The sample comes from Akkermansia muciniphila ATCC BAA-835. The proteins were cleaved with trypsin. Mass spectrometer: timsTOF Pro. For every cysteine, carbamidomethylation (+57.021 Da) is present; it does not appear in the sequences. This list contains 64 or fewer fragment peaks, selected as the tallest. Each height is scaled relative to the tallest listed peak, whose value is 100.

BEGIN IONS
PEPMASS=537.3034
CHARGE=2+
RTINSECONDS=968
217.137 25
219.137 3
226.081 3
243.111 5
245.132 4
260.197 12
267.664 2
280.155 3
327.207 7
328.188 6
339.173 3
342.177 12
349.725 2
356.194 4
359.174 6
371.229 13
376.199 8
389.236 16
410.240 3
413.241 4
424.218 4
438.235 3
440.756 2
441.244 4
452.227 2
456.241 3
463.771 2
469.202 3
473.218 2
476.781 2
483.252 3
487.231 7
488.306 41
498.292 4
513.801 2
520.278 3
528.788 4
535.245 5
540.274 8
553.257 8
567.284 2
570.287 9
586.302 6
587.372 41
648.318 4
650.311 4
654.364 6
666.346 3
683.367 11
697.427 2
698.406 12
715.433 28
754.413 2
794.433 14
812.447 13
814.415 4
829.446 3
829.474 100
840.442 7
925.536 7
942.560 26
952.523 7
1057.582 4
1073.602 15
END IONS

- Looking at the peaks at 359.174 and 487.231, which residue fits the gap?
  It works out to 128.057, which fits glutamine (Q) (residue mass 128.059).

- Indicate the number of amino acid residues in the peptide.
  Number of residues: 9.

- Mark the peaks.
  {"y2 +LK": 260.197, "y3 +E": 389.236, "y4 +V": 488.306, "y5 +V": 587.372, "y6 +Q": 715.433, "y7 +N": 829.474, "y8 +L": 942.560, "b2 +ML": 245.132, "b3 +N": 359.174, "b4 +Q": 487.231, "b5 +V": 586.302, "b7 +VE": 814.415, "y3-H2O": 371.229, "y6-H2O": 697.427, "y6-NH3": 698.406, "y7-NH3": 812.447, "y8-NH3": 925.536, "a2": 217.137, "precursor-NH3(2+)": 528.788, "precursor": 1073.602, "VVE internal": 328.188, "NQV internal": 342.177, "LNQ internal": 356.194, "NQVV internal": 441.244, "QVVE internal": 456.241}

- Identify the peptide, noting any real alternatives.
  MLNQVVELK
Match confidence: near certain